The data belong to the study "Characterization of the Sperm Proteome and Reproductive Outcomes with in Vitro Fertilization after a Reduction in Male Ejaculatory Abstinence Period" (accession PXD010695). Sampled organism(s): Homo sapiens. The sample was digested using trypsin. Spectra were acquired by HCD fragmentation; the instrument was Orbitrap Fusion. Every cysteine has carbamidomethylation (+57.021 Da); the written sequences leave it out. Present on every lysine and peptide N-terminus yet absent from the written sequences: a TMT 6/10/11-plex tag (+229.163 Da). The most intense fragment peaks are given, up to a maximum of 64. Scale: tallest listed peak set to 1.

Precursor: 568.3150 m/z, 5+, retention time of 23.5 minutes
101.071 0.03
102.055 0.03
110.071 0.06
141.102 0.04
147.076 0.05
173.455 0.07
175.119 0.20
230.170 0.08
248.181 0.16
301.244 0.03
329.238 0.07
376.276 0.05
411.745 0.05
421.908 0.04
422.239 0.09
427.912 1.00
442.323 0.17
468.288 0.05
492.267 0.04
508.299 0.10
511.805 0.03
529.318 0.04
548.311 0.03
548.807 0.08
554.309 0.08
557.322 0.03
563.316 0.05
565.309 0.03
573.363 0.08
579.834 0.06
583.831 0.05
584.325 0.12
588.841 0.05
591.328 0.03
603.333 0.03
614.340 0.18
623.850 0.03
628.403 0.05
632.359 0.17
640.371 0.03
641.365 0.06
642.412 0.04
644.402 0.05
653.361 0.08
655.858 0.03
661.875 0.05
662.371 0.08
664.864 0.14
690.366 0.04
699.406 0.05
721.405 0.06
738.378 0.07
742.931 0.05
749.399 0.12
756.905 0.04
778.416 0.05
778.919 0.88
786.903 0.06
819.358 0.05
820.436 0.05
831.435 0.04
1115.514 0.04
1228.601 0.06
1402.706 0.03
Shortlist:
- VLMATNRPDTLDPALMRPGRLDR | high
PTMs: only the fixed ones | Elemental formula: C118[13C]4H210N37[15N]O35S2 | Calculated monoisotopic mass: 2836.5367 Da | Bond coverage: 11 of 22 | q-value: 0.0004 | Protein match: 26S proteasome regulatory subunit 7 (PSMC2, P35998) | Organism: Homo sapiens | Observed mass: 2836.539 Da | Order not shown by the fragments: T5-R7, P8-D9, P13-A14, L15-D22
Assigned peaks: 175.119 [y(1)] | 230.170 [whole tag] | 301.244 [a(1)] | 329.238 [b(1)] | 427.912 [y(11)(3+)] | 442.323 [b(2)] | 492.267 [y(8)-NH3(2+)] | 508.299 [b(7)(2+)] | 548.311 [b(8)-NH3(2+)] | 548.807 [y(9)-NH3(2+)] | 557.322 [y(9)(2+)] | 573.363 [b(3)] | 583.831 [y(10)-H2O(2+)] | 584.325 [y(10)-NH3(2+)] | 614.340 [b(9)(2+)] | 632.359 [y(11)-H2O(2+)] | 641.365 [y(11)(2+)] | 644.402 [b(4)] | 655.858 [b(10)-H2O(2+)] | 664.864 [b(10)(2+)] | 690.366 [y(12)-NH3(2+)] | 721.405 [b(11)(2+)] | 778.919 [b(12)(2+)]